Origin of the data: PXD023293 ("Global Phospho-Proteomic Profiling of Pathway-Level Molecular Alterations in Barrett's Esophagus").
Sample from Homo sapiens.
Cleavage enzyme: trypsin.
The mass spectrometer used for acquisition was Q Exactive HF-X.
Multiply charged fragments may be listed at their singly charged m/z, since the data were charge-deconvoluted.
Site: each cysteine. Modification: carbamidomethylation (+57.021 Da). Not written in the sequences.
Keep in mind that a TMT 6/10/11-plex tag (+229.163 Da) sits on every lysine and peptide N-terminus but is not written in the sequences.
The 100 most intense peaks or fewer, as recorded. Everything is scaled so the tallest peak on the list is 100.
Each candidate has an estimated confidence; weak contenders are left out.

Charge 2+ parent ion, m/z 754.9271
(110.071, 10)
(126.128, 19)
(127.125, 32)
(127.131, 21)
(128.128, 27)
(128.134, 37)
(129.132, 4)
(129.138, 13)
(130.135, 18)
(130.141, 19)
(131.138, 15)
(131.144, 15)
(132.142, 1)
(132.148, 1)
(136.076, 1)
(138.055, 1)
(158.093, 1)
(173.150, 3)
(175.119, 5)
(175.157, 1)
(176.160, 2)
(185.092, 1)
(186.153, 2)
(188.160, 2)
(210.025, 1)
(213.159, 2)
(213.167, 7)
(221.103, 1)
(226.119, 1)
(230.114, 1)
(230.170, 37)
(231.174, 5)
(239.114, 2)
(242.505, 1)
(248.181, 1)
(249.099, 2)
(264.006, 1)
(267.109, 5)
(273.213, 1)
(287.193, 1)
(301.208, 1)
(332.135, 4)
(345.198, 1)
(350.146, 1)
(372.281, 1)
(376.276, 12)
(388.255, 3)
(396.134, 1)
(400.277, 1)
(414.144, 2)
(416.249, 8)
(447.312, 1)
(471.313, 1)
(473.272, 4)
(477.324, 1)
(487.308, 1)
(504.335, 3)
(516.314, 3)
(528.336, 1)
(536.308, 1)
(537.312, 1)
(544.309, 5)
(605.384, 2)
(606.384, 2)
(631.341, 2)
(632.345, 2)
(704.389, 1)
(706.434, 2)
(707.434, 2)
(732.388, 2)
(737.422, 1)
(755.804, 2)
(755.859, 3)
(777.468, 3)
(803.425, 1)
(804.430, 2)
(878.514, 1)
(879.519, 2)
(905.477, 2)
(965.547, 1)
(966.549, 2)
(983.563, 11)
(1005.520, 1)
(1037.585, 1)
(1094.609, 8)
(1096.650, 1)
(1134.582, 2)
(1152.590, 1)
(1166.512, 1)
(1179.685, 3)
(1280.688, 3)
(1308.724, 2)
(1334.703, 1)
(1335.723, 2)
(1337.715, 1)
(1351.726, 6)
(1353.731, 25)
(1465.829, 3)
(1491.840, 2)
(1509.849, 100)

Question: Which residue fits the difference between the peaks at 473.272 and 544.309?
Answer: Between the peaks lies a gap of 71.037, matching alanine (A), for which the residue mass is 71.037.

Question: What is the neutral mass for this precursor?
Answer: First m/z − 1.00728, then × 2: 1507.840 Da.

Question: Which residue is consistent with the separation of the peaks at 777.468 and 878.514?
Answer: Taking the difference yields 101.046, in agreement with threonine (T), residue mass 101.048.

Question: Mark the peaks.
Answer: 376.28 (y1), 504.34 (y2), 605.38 (y3), 706.43 (y4), 777.47 (y5), 878.51 (y6), 965.55 (y7), 416.25 (b1), 473.27 (b2), 544.31 (b3), 631.34 (b4), 732.39 (b5), 803.43 (b6), 1005.52 (b8), 487.31 (y2-NH3), 388.26 (a1), 516.31 (a3), 704.39 (a5), 230.17 (cleaved tag), 126.13 (tag reporter), 127.13 (tag reporter), 127.13 (tag reporter), 128.13 (tag reporter), 128.13 (tag reporter), 129.13 (tag reporter), 129.14 (tag reporter), 130.14 (tag reporter), 130.14 (tag reporter), 131.14 (tag reporter), 131.14 (tag reporter), 132.14 (tag reporter 13C), 132.15 (tag reporter 13C), 231.17 (cleaved tag 13C)

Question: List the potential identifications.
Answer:
1. WGASTATTQK - very strong

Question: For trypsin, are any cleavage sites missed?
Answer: No missed sites.